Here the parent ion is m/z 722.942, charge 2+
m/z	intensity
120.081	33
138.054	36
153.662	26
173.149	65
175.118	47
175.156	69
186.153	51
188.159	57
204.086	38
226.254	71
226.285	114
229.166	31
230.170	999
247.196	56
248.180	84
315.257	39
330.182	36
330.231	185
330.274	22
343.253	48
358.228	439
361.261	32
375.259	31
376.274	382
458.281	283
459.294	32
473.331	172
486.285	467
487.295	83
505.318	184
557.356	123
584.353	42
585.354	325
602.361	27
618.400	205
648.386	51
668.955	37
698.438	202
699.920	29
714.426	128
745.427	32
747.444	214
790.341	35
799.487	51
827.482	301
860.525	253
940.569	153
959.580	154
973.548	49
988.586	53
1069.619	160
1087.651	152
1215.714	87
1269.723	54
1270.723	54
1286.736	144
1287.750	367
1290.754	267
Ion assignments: 230.170 -> intact tag; 330.231 -> a_1; 358.228 -> b_1; 376.274 -> y_1; 486.285 -> b_2; 505.318 -> y_2; 557.356 -> a_3; 585.354 -> b_3; 618.400 -> y_3; 698.438 -> b_4; 714.426 -> precursor-17^2; 747.444 -> y_4; 799.487 -> a_5; 827.482 -> b_5; 860.525 -> y_5; 940.569 -> b_6; 1087.651 -> y_7
Match: [TMT6plex]-QQVLELEK[TMT6plex]
P(correct): 99%
Also possible: none found
Modified residues: a TMT 6/10/11-plex tag on the N-terminus and a TMT 6/10/11-plex tag on K8
Chemical formula: C59[13C]8H115N13[15N]2O19
Theoretical neutral mass: 1443.8703 Da
Share of listed intensity explained: 60%
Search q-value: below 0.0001
Precursor neutral mass: 1443.869 Da
Order taken from the database: none

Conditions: The material is from Homo sapiens. Conditions of this sample: strain: SaOS-2; material: osteosarcoma cells; tmt mix: MST4 overexpression and empty vector control, three replicates each. The peptides come from proteins digested with trypsin. The instrument was Orbitrap Fusion, and the fragmentation method was HCD.